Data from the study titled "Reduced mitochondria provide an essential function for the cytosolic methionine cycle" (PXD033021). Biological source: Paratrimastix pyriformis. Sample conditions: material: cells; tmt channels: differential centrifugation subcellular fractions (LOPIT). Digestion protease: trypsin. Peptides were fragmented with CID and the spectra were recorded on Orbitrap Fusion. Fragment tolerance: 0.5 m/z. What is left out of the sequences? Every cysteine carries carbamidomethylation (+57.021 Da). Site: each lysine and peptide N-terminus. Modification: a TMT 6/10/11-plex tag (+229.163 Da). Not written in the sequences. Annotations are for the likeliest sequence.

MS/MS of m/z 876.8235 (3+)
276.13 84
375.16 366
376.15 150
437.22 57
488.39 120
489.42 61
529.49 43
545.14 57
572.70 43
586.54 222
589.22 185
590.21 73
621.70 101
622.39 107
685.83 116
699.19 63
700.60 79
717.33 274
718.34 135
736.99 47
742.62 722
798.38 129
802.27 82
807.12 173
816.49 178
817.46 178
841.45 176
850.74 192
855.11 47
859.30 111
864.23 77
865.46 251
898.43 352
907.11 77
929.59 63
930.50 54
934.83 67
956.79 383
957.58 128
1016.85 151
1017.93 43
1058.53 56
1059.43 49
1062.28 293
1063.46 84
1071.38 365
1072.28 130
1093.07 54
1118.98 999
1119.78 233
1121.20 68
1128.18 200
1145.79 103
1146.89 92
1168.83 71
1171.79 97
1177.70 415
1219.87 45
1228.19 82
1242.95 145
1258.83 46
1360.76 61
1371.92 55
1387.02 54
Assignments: y2 at 276.13, y3 at 375.16, y4 at 488.39, y5 at 589.22, y6 at 717.33, y7 at 816.49, y8 at 929.59, y10 at 1145.79, y11 at 1258.83, y21^2 at 1121.20, b6 at 802.27, b9 at 1058.53, b10 at 1171.79, b10^2 at 586.54, b11^2 at 621.70, b12^2 at 685.83, b13^2 at 742.62, b14^2 at 807.12, b15^2 at 850.74, b16^2 at 907.11, b17^2 at 956.79, b19^2 at 1071.38, b16-18^2 at 898.43, b19-18^2 at 1062.28, b20-18^2 at 1118.98, y5 isotope at 590.21, y6 isotope at 718.34, y10 isotope at 1146.89
Candidate: TGGQTQAGQLAQLESLVQTLVTR - 99%
Modified residues: only the fixed ones
Error: +1.6 ppm
Cleavages seen: 15 of 22
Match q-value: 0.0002
From protein: Uncharacterized protein (PAPYR_9687, A0ABQ8U7T9)
Position in protein: 422-444
Protein's organism: Paratrimastix pyriformis
Measured neutral mass: 2627.449 Da